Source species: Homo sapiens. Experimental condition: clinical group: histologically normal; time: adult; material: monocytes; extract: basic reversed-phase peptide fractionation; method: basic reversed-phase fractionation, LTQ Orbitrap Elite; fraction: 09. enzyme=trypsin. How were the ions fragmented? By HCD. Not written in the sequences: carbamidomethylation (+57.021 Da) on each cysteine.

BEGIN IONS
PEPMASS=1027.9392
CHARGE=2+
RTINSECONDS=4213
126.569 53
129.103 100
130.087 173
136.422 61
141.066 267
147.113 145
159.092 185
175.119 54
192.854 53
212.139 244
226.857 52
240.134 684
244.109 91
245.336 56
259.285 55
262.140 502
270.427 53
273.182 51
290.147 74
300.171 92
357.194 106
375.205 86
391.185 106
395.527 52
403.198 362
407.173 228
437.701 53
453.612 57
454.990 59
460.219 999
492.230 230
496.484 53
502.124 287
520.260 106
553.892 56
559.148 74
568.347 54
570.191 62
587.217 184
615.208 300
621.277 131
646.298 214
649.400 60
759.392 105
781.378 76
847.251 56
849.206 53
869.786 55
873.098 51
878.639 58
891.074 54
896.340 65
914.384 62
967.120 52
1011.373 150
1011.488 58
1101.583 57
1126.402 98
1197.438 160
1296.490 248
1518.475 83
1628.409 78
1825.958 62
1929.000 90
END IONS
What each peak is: [(147.113, "y1 +K"), (262.140, "y2 +D"), (391.185, "y3 +E"), (492.230, "y4 +T"), (621.277, "y5 +E"), (896.340, "y7 +CD"), (1011.373, "y8 +D"), (1126.402, "y9 +D"), (1197.438, "y10 +A"), (1296.490, "y11 +V"), (141.066, "b1 +[Carbamyl]-P"), (240.134, "b2 +V"), (403.198, "b3 +Y"), (460.219, "b4 +G"), (646.298, "b5 +W"), (759.392, "b6 +I"), (129.103, "y1-H2O"), (130.087, "y1-NH3"), (212.139, "a2"), (375.205, "a3"), (244.109, "int GW"), (300.171, "int WI"), (357.194, "int GWI"), (407.173, "int YGW"), (520.260, "int YGWI"), (159.092, "imm W")]
Leading candidate: [Carbamyl]-PVYGWIVADDCDETEDK (prob. 0.99)
Modified residues: carbamylation on the N-terminus
Formula: C88H127N21O34S
Calculated mass: 2053.8575 Da
Precursor error: +3.1 ppm
Backbone bonds with an ion: 15 of 16
From protein: Lymphocyte antigen 75 (LY75, O60449)
Location: 49-65
Species: Homo sapiens